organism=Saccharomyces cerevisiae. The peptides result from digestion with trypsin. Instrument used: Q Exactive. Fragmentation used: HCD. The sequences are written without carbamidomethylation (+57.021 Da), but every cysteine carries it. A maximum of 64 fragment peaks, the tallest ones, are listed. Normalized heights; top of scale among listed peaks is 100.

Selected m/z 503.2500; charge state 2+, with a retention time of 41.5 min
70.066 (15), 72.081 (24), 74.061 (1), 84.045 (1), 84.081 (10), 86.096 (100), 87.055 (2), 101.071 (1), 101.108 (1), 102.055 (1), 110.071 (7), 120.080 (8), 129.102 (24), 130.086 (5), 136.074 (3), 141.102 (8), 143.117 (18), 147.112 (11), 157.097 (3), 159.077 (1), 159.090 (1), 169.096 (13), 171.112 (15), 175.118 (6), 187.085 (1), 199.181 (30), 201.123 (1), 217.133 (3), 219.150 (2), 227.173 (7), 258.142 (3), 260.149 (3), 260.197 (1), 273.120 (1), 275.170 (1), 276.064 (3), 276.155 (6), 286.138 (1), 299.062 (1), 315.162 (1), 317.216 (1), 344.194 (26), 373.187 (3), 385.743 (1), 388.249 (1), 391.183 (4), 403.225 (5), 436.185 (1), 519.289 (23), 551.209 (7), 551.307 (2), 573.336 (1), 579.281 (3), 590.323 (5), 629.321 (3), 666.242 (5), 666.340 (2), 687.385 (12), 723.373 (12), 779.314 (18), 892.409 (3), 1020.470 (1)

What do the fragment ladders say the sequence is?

The precursor has m/z 503.2500 and charge 2+, which gives a neutral mass of 1004.485 Da.

Start at 19.018 (water plus a proton) and follow the y series from the C-terminus:
y1 147.112: +128.094 = K
y2 276.155: +129.043 = E
y3 391.183: +115.028 = D
y4 551.209: +160.026 = C(+57.02)
y5 666.242: +115.033 = D
y6 779.314: +113.072 = L/I
y7 892.409: +113.095 = L/I
Difference between MH+ and the last y ion: 113.08 = L/I

For the matched peptide, IILDCDEK, the calculated mass is 1004.485 Da. The mass differences alone cannot distinguish L from I.

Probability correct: 0.99
Fragment annotation: 84.045 (immonium E-H2O), 84.081 (immonium K-NH3), 86.096 (immonium L/I), 101.108 (immonium K), 102.055 (immonium E), 129.102 (y_1-H2O), 130.086 (y_1-NH3), 147.112 (y_1), 199.181 (a_2), 227.173 (b_2), 258.142 (y_2-H2O), 276.064 (int(DC)), 276.155 (y_2), 391.183 (y_3), 551.209 (y_4), 666.242 (y_5), 779.314 (y_6), 892.409 (y_7)